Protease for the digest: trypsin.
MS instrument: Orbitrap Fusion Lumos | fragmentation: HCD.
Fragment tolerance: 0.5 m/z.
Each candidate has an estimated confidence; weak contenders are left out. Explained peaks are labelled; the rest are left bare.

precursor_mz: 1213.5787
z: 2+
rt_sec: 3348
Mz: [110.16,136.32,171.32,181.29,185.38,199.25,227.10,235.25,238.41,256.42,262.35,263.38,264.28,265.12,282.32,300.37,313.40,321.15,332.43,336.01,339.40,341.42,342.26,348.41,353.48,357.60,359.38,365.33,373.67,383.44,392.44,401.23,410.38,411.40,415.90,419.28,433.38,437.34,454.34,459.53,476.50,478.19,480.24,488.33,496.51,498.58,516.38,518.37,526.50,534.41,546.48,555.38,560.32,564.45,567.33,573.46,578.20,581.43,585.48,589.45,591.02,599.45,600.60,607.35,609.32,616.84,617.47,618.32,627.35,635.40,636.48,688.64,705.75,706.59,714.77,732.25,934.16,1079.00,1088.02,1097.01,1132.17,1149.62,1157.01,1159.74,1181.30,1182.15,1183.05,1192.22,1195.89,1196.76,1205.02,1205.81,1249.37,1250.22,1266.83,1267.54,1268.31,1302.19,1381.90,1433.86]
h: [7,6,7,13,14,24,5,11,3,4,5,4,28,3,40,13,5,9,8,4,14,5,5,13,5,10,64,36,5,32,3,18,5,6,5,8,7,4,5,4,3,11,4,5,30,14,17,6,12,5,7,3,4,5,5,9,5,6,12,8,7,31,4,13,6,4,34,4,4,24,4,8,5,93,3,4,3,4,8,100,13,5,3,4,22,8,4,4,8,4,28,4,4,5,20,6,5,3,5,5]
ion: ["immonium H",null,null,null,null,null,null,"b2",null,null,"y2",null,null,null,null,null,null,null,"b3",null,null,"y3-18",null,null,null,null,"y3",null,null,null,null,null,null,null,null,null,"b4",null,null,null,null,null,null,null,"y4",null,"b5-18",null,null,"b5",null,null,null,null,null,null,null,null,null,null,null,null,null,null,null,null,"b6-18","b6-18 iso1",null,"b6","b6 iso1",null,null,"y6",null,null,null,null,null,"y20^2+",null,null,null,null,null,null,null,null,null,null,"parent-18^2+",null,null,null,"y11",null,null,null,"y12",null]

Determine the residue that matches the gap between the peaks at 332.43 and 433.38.
The gap amounts to 100.95; the matching residue is threonine (T) at residue mass 101.05.

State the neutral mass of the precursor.
With 1.00728 as the proton mass, (m/z − 1.00728) × 2 = 2425.143 Da.

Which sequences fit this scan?
YAPTTTPSPEDGFEVQPLHPDK
Estimated probability: 99%

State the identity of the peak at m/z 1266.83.
At m/z 1266.83: y11, corresponding to the last 11 residues (GFEVQPLHPDK), charge 1+.

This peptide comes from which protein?
Sodium- and chloride-dependent glycine transporter 1 (Slc6a9, P28571), residues 652 to 673.